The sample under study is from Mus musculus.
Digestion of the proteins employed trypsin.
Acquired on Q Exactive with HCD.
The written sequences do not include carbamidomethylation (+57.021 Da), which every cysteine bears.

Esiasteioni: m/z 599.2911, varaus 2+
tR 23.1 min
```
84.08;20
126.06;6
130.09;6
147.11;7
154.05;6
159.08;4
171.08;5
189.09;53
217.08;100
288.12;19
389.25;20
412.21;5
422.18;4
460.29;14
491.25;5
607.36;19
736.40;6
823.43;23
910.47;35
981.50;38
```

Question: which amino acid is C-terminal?
That is lysine (K).

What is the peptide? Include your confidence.
SEASSEFAK(+114.04)K
Reliability: 98%

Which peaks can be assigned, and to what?
| m/z | ion |
|---|---|
| 217.08 | b2 |
| 189.09 | a2 |
| 981.50 | y8 |
| 910.47 | y7 |
| 823.43 | y6 |
| 389.25 | y2 |
| 84.08 | immonium K-NH3 |
| 288.12 | b3 |
| 607.36 | y4 |
| 460.29 | y3 |
| 147.11 | y1 |
| 736.40 | y5 |
| 130.09 | y1-NH3 |
| 491.25 | y8²⁺ |
| 159.08 | internal AS |

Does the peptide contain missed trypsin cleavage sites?
Zero.